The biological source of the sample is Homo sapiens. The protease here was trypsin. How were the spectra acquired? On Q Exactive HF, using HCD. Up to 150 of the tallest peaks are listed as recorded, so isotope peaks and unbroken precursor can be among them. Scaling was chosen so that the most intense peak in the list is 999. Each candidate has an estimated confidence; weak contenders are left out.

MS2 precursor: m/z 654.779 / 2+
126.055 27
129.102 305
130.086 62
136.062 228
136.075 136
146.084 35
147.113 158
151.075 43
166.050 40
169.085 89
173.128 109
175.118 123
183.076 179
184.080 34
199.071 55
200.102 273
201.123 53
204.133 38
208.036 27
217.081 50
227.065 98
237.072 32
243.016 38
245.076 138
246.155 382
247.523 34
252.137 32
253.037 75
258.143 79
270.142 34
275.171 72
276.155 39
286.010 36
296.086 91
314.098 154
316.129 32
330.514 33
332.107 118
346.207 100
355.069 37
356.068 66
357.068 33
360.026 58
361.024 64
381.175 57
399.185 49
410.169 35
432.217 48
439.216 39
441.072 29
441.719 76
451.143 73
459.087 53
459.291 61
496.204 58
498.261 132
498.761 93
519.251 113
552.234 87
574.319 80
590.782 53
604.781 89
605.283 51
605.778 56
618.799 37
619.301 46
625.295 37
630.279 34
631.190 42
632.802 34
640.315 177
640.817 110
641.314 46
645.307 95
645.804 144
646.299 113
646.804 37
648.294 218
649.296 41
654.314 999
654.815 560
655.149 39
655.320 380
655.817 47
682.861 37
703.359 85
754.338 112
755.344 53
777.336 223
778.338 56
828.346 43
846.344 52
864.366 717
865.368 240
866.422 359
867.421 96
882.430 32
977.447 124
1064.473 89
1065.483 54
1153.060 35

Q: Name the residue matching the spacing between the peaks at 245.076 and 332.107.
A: The separation is 87.031, consistent with serine (S) at residue mass 87.032.

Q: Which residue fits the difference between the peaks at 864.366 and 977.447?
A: A difference of 113.081 is observed; it matches leucine or isoleucine (L/I), residue mass 113.084.

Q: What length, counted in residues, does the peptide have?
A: Its length is 12 residues.

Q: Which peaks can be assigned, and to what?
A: 175.12: y1, 246.16: y2, 432.22: y4, 519.25: y5, 648.29: y6, 777.34: y7, 864.37: y8, 977.45: y9, 1064.47: y10, 245.08: b2, 332.11: b3, 630.28: y6-H2O, 227.07: b2-H2O, 314.10: b3-H2O, 217.08: a2, 649.30: y6 13C, 778.34: y7 13C, 865.37: y8 13C, 1065.48: y10 13C

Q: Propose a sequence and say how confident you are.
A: EDSLSEESADAR (99%)